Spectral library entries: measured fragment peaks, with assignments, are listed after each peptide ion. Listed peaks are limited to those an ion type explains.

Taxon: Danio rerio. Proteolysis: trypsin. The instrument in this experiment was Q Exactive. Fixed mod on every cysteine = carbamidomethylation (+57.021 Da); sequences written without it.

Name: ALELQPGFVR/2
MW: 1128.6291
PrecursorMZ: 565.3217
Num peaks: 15
84.045 12 imm(E-H2O)
86.097 100 imm(L/I)
101.071 9 imm(Q)
102.055 8 imm(E)
120.081 31 imm(F)
157.133 23 a2
175.119 13 y1
185.128 21 b2
314.170 9 b3
558.305 4 y5-NH3
575.330 33 y5
686.364 3 y6-NH3
703.386 8 y6
816.472 11 y7
945.515 9 y8
Confidence in the match: firm, 99%

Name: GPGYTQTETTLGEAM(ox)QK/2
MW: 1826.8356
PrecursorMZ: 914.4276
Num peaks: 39
127.087 28 a2
129.103 28 y1-H2O
136.076 26 imm(Y)
147.113 24 y1
155.081 30 b2
212.103 57 b3
258.145 19 y2-NH3
275.172 15 y2
347.172 100 a4
358.209 11 y3-CH4SO
375.165 22 b4
405.187 19 y3-NH3
422.207 25 y3
429.246 15 y4-CH4SO
448.220 16 a5
458.203 30 b5-H2O
476.211 15 b5
493.243 47 y4
586.263 13 b6-H2O
604.277 14 b6
615.310 33 y6-CH4SO
622.289 12 y5
679.307 61 y6
728.392 14 y7-CH4SO
792.395 23 y7
829.440 13 y8-CH4SO
882.432 27 precursor-CH4SO^2
893.436 23 y8
905.420 12 precursor-H2O^2
994.488 42 y9
1059.529 21 y10-CH4SO
1123.541 24 y10
1160.573 34 y11-CH4SO
1224.587 47 y11
1288.632 14 y12-CH4SO
1335.612 15 b13
1352.634 16 y12
1389.685 31 y13-CH4SO
1453.686 30 y13
Confidence in the match: firm, 99%

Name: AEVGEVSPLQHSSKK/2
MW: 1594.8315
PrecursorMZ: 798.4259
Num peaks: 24
129.102 35 y1-H2O
147.112 21 y1
157.096 13 internal VG
173.092 30 a2
187.071 15 internal GE
201.087 93 b2
275.206 9 y2
286.139 40 internal EVG
300.153 15 b3
357.176 16 b4
449.271 14 y4
486.216 25 b5
506.280 11 y9^2
585.284 10 b6
586.334 34 y5
648.848 23 y12^2
698.383 51 y13^2
714.386 16 y6
924.524 93 y8
1011.559 100 y9
1110.628 48 y10
1239.660 12 y11
1296.690 46 y12
1395.777 12 y13
Confidence in the match: firm, 99%

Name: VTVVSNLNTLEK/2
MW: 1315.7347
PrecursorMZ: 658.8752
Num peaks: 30
102.055 11 imm(E)
129.102 24 y1-H2O
130.086 10 y1-NH3
147.113 23 y1
171.149 30 internal VV-CO
173.128 64 a2
183.112 56 b2-H2O
187.108 10 internal VS
187.143 13 internal TL-CO
197.128 16 internal TL-H2O
199.144 12 internal VV
200.139 8 internal NL-CO
201.123 67 b2
215.138 13 internal TL
228.134 10 internal NL
243.132 7 internal LE
258.144 9 y2-H2O
276.155 10 y2
282.181 81 b3-H2O
300.193 14 b3
389.240 8 y3
490.288 10 y4
604.329 21 y5
717.412 15 y6
831.455 21 y7
901.464 8 y8-NH3
918.487 100 y8
1000.525 7 y9-NH3
1017.555 67 y9
1116.622 34 y10
Confidence in the match: firm, 99%